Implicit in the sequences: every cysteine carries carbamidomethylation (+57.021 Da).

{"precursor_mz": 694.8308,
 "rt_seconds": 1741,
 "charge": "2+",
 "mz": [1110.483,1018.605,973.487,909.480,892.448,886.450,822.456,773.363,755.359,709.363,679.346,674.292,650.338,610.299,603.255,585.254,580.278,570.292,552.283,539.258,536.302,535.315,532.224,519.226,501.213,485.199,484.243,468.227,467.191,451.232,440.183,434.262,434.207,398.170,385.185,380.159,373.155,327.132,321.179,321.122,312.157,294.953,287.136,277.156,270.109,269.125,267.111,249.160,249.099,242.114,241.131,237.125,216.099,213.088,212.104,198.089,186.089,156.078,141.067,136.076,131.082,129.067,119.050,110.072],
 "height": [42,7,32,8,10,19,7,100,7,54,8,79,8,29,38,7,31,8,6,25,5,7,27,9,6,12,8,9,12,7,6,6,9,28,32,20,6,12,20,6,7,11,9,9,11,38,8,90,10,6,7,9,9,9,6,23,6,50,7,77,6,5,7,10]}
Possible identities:
* AGGTESIVAAM(+15.99)TQH 0.99
PTMs: oxidation on M11
Theoretical neutral mass: 1387.6402 Da
Mass error: +4.9 ppm
Explained intensity: 55%
From protein: Armadillo repeat-containing protein 6 (ARMC6, Q6NXE6)
Position in protein: 367-380
Species: Homo sapiens
Order not shown by the fragments: A1-G2, T12-Q13
Peak assignments: 156.078 is y1, 385.185 is y3, 532.224 is y4, 603.255 is y5, 674.292 is y6, 773.363 is y7, 886.450 is y8, 973.487 is y9, 129.067 is b2, 186.089 is b3, 287.136 is b4, 267.111 is y2-NH3, 539.258 is y5-CH4SO, 585.254 is y5-H2O, 610.299 is y6-CH4SO, 709.363 is y7-CH4SO, 755.359 is y7-H2O, 822.456 is y8-CH4SO, 909.480 is y9-CH4SO, 269.125 is b4-H2O, 398.170 is b5-H2O, 485.199 is b6-H2O, 198.089 is internal GGT-H2O, 216.099 is internal GGT, 110.072 is H immonium

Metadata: Source species: Homo sapiens. The data were collected using HCD fragmentation.